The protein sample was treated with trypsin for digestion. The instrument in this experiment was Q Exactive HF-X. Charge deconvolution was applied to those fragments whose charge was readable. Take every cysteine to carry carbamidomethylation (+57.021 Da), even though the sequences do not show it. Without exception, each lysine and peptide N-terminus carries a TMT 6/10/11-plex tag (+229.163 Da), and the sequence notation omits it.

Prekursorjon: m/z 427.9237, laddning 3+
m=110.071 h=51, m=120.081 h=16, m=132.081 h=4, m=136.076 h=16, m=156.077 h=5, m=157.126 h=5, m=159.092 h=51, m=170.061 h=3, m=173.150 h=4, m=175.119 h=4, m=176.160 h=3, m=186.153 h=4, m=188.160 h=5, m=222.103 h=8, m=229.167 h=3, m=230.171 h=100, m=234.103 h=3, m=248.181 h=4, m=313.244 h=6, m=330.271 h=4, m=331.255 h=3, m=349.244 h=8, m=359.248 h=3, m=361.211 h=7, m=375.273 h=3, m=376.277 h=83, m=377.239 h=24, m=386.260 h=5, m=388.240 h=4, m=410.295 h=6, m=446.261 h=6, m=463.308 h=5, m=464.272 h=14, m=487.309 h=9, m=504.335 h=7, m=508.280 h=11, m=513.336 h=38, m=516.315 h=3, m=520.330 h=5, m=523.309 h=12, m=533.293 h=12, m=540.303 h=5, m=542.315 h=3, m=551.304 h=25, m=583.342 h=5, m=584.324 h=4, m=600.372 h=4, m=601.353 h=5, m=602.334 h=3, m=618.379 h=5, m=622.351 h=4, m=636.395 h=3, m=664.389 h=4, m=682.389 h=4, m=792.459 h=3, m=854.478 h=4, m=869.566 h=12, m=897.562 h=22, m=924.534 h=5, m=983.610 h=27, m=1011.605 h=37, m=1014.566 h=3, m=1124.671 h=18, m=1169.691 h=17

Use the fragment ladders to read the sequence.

The precursor has m/z 427.9237 and charge 3+, which gives a neutral mass of 1280.749 Da.

y series, C-terminal end first, starting from the mass of water plus a proton (19.018):
y1 376.277: +357.259 = K(+229.16)
y2 504.335: +128.058 = Q
y3 618.379: +114.044 = N
Remaining mass between the last y ion and MH+: 663.38 = unidentified residues

b series | from N-terminus | start H+ (1.007):
b1 377.239: +376.232 = F with the terminal +229.16
b2 464.272: +87.033 = S
b3 551.304: +87.032 = S
b4 664.389: +113.085 = L/I
From the last b ion to the whole peptide (MH+, less water): 599.36 = unidentified residues

The spectrum is assigned to FSSLNQK, calculated mass 1280.749 Da. The steps do not tell L from I, so the letters chosen there are not shown by the ladders.

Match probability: 99%
Fragment annotation: y1 +K = 376.277 | y2 +Q = 504.335 | y3 +N = 618.379 | b1 +F = 377.239 | b2 +S = 464.272 | b3 +S = 551.304 | b4 +L = 664.389 | y1-NH3 = 359.248 | y2-NH3 = 487.309 | y3-H2O = 600.372 | y3-NH3 = 601.353 | b2-H2O = 446.261 | b3-H2O = 533.293 | a1 = 349.244 | a3 = 523.309 | a4 = 636.395 | F immonium = 120.081 | cleaved tag = 230.171